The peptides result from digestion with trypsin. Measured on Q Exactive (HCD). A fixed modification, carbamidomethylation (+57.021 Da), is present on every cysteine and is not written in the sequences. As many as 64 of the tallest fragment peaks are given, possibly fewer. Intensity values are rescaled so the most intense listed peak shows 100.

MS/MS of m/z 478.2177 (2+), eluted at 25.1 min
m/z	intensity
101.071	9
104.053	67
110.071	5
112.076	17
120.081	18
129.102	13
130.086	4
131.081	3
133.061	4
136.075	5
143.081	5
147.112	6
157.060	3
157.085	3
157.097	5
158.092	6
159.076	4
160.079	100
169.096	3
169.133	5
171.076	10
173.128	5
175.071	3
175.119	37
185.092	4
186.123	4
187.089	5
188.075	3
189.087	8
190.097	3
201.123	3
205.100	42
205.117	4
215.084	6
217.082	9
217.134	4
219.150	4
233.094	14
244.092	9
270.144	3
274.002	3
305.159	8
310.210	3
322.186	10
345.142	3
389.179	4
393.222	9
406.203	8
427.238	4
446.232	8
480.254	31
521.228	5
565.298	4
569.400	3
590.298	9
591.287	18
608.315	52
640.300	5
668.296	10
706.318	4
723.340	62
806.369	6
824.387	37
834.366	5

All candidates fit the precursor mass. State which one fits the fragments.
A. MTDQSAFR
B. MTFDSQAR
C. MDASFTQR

A, peptide MTDQSAFR.

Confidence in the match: very high
Peak identities: 101.07 [imm Q], 104.05 [imm M], 120.08 [imm F], 131.08 [internal SA-CO], 158.09 [y1-NH3], 159.08 [internal SA], 175.12 [y1], 189.09 [internal TD-CO], 205.10 [a2], 215.08 [b2-H2O], 217.08 [internal TD], 233.09 [b2], 244.09 [internal DQ], 305.16 [y2-NH3], 322.19 [y2], 345.14 [internal TDQ], 393.22 [y3], 480.25 [y4], 590.30 [y5-H2O], 591.29 [y5-NH3], 608.32 [y5], 706.32 [y6-NH3], 723.34 [y6], 806.37 [y7-H2O], 824.39 [y7]